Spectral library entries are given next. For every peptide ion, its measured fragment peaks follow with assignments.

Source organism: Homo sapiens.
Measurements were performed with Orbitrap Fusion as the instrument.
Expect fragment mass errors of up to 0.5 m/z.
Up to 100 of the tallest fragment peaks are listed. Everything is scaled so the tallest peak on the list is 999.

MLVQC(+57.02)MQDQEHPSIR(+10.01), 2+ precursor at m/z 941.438
172.24, 71
175.28, 92
185.24, 338 = y1
217.26, 472 = a2
218.28, 85
227.28, 81 = b2-H2O
228.24, 136
243.20, 87
244.21, 205
245.20, 560 = b2
246.21, 104
261.24, 181
289.23, 78
297.24, 68
298.24, 81 = y2
322.31, 351
325.23, 83
341.28, 74
343.24, 388
344.28, 150
357.27, 75
374.32, 221
385.31, 90 = y3
388.26, 79
410.26, 71
411.27, 132
420.27, 82
428.31, 101
438.30, 132
439.20, 317 = y7++
440.28, 104
456.29, 462
464.36, 94 = y4-H2O
472.36, 76 = b4
481.53, 77
482.39, 999 = y4
483.33, 197 = y4 13C
487.44, 320 = y8-H2O++
524.40, 106
541.37, 142
551.30, 90
552.30, 277
557.38, 78
569.39, 460
583.37, 78
600.39, 141
601.37, 67
619.41, 376 = y5
620.44, 106 = y5 13C
622.44, 77
632.30, 64 = b5
637.38, 75
665.41, 82
682.45, 148
689.32, 69
706.11, 100 = y11++
748.49, 111 = y6
760.67, 92
761.56, 224
770.54, 73
819.65, 127 = y13++
826.47, 93
827.52, 64
859.53, 95 = y7-NH3
875.56, 93
876.51, 351 = y7
877.50, 180 = y7 13C
923.48, 181
924.52, 351
925.50, 112
932.75, 195 = prec-H2O++
933.63, 148
943.88, 87
965.46, 105
991.47, 232 = y8
992.47, 122 = y8 13C
1102.51, 84 = y9-NH3
1119.52, 250 = y9
1120.50, 160 = y9 13C
1121.53, 74
1128.51, 70
1168.53, 71
1194.48, 142
1195.47, 78
1250.51, 258 = y10
1251.53, 200 = y10 13C
1252.53, 66
1331.55, 226
1332.52, 157
1393.50, 64 = y11-NH3
1401.49, 84
1410.47, 351 = y11
1411.48, 301 = y11 13C
1412.56, 151
1521.58, 120
1522.52, 83
1538.55, 162 = y12
1539.59, 183 = y12 13C
1540.56, 80
1637.61, 64 = y13
Assignment confidence: 99%

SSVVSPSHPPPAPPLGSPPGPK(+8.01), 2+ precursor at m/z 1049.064
167.13, 67
185.05, 106
195.07, 70
252.13, 68 = y2
256.08, 99 = b3-H2O
274.06, 87 = b3
367.15, 81
373.20, 74 = b4
380.23, 165
381.16, 140
406.26, 146 = y4
409.18, 94
442.32, 75 = b5-H2O
456.26, 68
460.10, 64 = b5
485.29, 89 = y5-H2O
503.29, 527 = y5
504.23, 84 = y5 13C
559.14, 72
570.23, 66
610.48, 100 = y13++
613.29, 187
614.28, 97
642.30, 79
644.25, 65 = b7
647.26, 73 = y7
658.67, 195
659.48, 122
666.39, 74
669.28, 74 = b14++
670.22, 74
679.89, 70
687.26, 69
705.38, 82
727.26, 90
728.15, 108
735.23, 89
753.31, 226 = a8
754.37, 95
755.36, 87
763.30, 191 = b8-H2O
770.26, 78
781.33, 298 = b8
782.36, 93 = b8 13C
796.36, 67
799.21, 74
806.45, 68
810.75, 64
814.44, 185
815.43, 95
819.56, 220 = y17++
820.41, 70
860.38, 75 = b9-H2O
861.44, 89
875.44, 78
877.60, 68
954.54, 286 = y10
955.66, 138 = y10 13C
959.61, 78
962.23, 80 = y20++
977.68, 93
983.10, 66
984.48, 89
985.44, 105
992.60, 104
1030.59, 86
1031.43, 143
1032.39, 72
1040.01, 242 = prec-H2O++
1115.60, 66 = a12
1122.53, 192 = y12
1123.50, 69 = y12 13C
1135.50, 71
1143.50, 117 = b12
1144.49, 108 = b12 13C
1178.46, 287
1179.48, 143
1180.58, 121
1181.51, 64
1188.53, 145
1189.47, 218
1190.59, 135
1211.48, 142
1212.47, 106
1213.50, 87
1219.61, 321 = y13
1220.64, 196 = y13 13C
1221.57, 119
1222.79, 117
1298.64, 69 = y14-H2O
1299.70, 77 = y14-NH3
1315.81, 110
1316.72, 999 = y14
1317.66, 469 = y14 13C
1482.79, 66
1483.67, 75
1576.73, 70 = b17-H2O
1594.75, 114 = b17
1595.69, 101 = b17 13C
1637.75, 68 = y17
Assignment confidence: 99%

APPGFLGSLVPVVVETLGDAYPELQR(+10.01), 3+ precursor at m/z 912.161
169.09, 141 = b2
171.13, 41
185.07, 124 = y1
187.18, 43
197.11, 135
199.13, 75
213.04, 69
215.15, 33
227.06, 36
229.04, 74
268.14, 38
296.20, 204 = y2-NH3
297.25, 39
312.16, 172
313.15, 79
326.34, 45
328.20, 40
330.18, 44
387.14, 40
395.26, 81
399.20, 41
411.22, 42
426.28, 97 = y3
427.24, 34 = y3 13C
468.27, 40
470.35, 150 = b5 or b10++
512.36, 56
518.99, 188 = b11++
519.92, 35
524.32, 87
525.26, 37
555.29, 52 = y4
568.50, 127 = b12++
569.31, 61
583.33, 95 = b6
607.37, 110
608.38, 36
617.80, 184 = b13++
618.53, 145
625.35, 41
634.34, 86 = y5-H2O
640.36, 37 = b7
651.44, 62
652.39, 695 = y5
653.36, 206 = y5 13C
654.38, 41
667.60, 95 = b14++
727.43, 38 = b8
769.42, 57
771.43, 44
773.60, 34
782.58, 52 = b16++
814.53, 33
815.44, 351 = y6
816.43, 167 = y6 13C
822.42, 45 = b9-H2O
840.44, 167 = b9
841.41, 94 = b9 13C
842.48, 40
868.51, 150 = y7-H2O
869.44, 83
885.55, 38
886.45, 365 = y7
887.42, 175 = y7 13C
888.41, 34
921.49, 64 = b10-H2O
922.51, 37 = b10-H2O 13C
939.51, 929 = b10
940.49, 509 = b10 13C
941.49, 148
942.44, 35
1001.45, 265 = y8
1002.46, 145 = y8 13C
1003.47, 46
1040.47, 62 = y9-H2O
1041.45, 36
1057.49, 71
1058.45, 999 = y9
1059.44, 579 = y9 13C
1060.43, 169
1135.62, 378 = b12
1136.57, 279 = b12 13C
1137.59, 102
1171.54, 203 = y10
1172.53, 102 = y10 13C
1173.54, 37
1234.65, 336 = b13
1235.64, 287 = b13 13C
1236.64, 105
1272.58, 119 = y11
1273.56, 115 = y11 13C
1274.56, 36
1333.68, 52 = b14
1334.69, 48 = b14 13C
1383.59, 37 = y12-H2O
1384.59, 34 = y12-H2O 13C
1401.58, 103 = y12
1402.59, 60 = y12 13C
1500.64, 44 = y13
1501.66, 37 = y13 13C
Assignment confidence: 99%